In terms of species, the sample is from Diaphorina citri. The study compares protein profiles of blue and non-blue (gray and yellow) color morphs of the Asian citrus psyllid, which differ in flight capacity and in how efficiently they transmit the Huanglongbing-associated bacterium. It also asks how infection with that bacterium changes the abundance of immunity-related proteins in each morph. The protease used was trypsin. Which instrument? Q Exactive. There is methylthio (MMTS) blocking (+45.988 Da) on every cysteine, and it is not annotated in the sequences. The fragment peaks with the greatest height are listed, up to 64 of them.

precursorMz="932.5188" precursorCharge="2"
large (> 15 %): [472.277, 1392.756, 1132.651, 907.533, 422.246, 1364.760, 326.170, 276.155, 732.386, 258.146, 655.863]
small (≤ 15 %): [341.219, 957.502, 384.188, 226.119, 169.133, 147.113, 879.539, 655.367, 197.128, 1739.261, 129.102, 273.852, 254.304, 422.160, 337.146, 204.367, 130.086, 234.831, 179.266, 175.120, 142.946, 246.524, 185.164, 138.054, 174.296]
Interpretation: IVQVDRPVPQPYPVEK (90%)
Formula: C86H138N22O24 | Calculated monoisotopic mass: 1863.0254 Da | Mass error: -1.3 ppm | Source protein: Titin-like (LOC103505019, A0A1S4E664) | Location: 471-486 | Protein's organism: Diaphorina citri | Observed mass: 1863.023 Da | Order not shown by the fragments: I1-Q3, V4-D5, R6-V8, P9-Q10, P11-Y12, P13-V14
Annotation: 472.277 y4; 1392.756 b12; 1132.651 b10; 907.533 b8; 1364.760 a12; 326.170 internal-PVE; 276.155 y2; 732.386 y6; 258.146 y2-H2O; 655.863 y11++ iso1; 341.219 b3; 957.502 y8; 226.119 internal-PQ; 169.133 internal-PV-CO; 147.113 y1; 879.539 a8; 655.367 y11++; 197.128 internal-PV; 129.102 y1-H2O; 130.086 y1-NH3; 185.164 a2